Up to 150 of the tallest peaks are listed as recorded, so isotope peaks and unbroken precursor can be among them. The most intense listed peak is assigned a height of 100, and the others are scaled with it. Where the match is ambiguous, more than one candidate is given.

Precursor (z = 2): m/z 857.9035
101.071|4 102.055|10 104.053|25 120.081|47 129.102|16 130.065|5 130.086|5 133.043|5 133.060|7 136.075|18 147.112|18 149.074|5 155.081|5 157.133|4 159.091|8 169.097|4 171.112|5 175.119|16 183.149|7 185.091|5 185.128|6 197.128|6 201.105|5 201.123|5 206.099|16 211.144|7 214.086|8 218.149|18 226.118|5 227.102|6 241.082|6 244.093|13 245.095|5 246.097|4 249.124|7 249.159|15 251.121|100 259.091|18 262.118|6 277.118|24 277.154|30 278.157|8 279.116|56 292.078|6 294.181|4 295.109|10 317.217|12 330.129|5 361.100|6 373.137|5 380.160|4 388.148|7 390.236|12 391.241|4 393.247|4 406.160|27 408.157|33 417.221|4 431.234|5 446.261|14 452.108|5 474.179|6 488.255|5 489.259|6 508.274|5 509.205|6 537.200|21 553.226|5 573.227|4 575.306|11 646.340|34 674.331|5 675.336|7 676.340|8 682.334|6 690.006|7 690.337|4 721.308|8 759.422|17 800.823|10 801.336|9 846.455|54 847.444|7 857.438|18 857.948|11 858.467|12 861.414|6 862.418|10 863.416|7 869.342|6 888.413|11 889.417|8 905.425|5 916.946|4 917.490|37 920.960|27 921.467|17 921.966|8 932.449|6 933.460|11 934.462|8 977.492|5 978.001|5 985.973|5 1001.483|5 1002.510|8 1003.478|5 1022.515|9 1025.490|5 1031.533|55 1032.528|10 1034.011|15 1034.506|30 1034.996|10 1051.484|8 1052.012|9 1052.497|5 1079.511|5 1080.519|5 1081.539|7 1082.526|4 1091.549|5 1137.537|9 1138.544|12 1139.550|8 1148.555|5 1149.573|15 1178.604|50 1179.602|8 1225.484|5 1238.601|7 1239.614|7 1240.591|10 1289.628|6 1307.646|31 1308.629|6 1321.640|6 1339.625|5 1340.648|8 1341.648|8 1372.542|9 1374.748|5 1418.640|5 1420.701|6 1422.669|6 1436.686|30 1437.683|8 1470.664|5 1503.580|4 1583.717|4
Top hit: MFEEFNASIAEEVAK
Posterior probability: 99%
Elemental formula: C76H115N17O26S
Theoretical neutral mass: 1713.7920 Da
Error: +0.3 ppm
Explained intensity: 50%
Bonds covered: 13 of 14
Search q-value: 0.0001
Protein's organism: Marchantia polymorpha
Observed mass: 1713.792 Da
Matched peaks:
y1 +K	147.11
y2 +A	218.15
y3 +V	317.22
y4 +E	446.26
y5 +E	575.31
y6 +A	646.34
y7 +I	759.42
y8 +S	846.46
y9 +A	917.49
y10 +N	1031.53
y11 +F	1178.60
y12 +E	1307.65
y13 +E	1436.69
b2 +MF	279.12
b3 +E	408.16
b4 +E	537.20
b7 +FNA	869.34
y1-H2O	129.10
y1-NH3	130.09
y2-NH3	201.12
y12-H2O	1289.63
a2	251.12
a3	380.16
a4	509.21
IA-CO internal	157.13
VA internal	171.11
IA internal	185.13
EE-H2O internal	241.08
FE-CO internal	249.12
EE internal	259.09
FN internal	262.12
FE internal	277.12
AEE internal	330.13
FEE-H2O internal	388.15
FEE internal	406.16
FEEF internal	553.23
immonium E	102.06
immonium M	104.05
immonium F	120.08
y10 iso1	1032.53
y11 iso1	1179.60
y13 iso1	1437.68

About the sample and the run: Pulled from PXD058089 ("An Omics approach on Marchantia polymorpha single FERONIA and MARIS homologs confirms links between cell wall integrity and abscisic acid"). Source species: Marchantia polymorpha. Sample conditions: run type: fraction series; material: thallus with rhizoids; pooled conditions: Tak-1, Tak-2, Mpfer-1, Mpmri-1; extract: strong cation exchange fractionation; fraction: SCX fraction 7. Protease used: trypsin. Fragment spectra were generated by HCD and measured on Q Exactive Plus.